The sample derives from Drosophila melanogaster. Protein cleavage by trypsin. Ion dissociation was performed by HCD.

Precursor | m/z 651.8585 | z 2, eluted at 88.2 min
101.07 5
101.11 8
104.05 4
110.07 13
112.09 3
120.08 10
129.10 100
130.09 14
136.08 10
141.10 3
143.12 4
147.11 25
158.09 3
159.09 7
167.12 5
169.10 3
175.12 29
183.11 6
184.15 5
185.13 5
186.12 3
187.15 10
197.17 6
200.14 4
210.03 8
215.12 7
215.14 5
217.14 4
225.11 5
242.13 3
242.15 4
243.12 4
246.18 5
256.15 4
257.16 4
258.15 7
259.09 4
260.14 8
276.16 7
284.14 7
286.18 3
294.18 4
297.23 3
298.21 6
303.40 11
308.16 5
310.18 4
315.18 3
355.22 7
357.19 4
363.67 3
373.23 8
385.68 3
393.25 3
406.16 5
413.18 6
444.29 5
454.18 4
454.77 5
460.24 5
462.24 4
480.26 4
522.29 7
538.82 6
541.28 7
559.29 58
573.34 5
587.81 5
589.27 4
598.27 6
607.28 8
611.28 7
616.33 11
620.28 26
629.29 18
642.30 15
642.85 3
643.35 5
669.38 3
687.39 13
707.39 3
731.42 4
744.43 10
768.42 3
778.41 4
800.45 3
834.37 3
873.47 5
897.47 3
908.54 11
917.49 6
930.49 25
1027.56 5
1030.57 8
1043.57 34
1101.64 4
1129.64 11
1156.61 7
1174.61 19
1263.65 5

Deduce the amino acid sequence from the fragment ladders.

The precursor's neutral mass is 1301.702 Da, given m/z 651.8585 and charge 2+.

Here is the y series, read from the C-terminus and starting from water plus a proton (19.018):
y1 147.11: +128.09 = K
y2 276.16: +129.05 = E
y3 462.24: +186.08 = W
y4 559.29: +97.05 = P
y5 687.39: +128.10 = K
y6 873.47: +186.08 = W
y7 930.49: +57.02 = G
y8 1043.57: +113.08 = L/I
y9 1174.61: +131.04 = M
Gap from the last y ion to MH+: 128.10 = K

b fragments, read from the N-terminus, starting with one proton (1.007):
b2 260.14: +259.13 = a gap that may be K + M (this step gives no order)
b3 373.23: +113.09 = L/I
b5 616.33: +243.10 = a gap that may be D + Q, or E + N, or G + W (this step gives no order)
b6 744.43: +128.10 = K
b8 1027.56: +283.13 = a gap that may be P + W (this step gives no order)
b9 1156.61: +129.05 = E
Delta mass, final b ion to full peptide (MH+ minus water): 128.09 = K

The peptide assignment is KMLGWKPWEK, for which the calculated mass is 1301.695 Da. Caveat: nothing in these steps tells L from I.

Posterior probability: 99%
Labelled peaks: 101.11 a1; 104.05 immonium M; 129.10 y1-H2O; 130.09 y1-NH3; 147.11 y1; 159.09 immonium W; 242.13 b2-H2O; 243.12 b2-NH3; 258.15 y2-H2O; 260.14 b2; 276.16 y2; 355.22 b3-H2O; 357.19 internal LGW; 373.23 b3; 413.18 internal PWE; 462.24 y3; 522.29 y8++; 541.28 y4-H2O; 559.29 y4; 587.81 y9++; 616.33 b5; 642.85 precursor-H2O++; 643.35 precursor-NH3++; 669.38 y5-H2O; 687.39 y5; 744.43 b6; 873.47 y6; 930.49 y7; 1027.56 b8; 1043.57 y8; 1156.61 b9; 1174.61 y9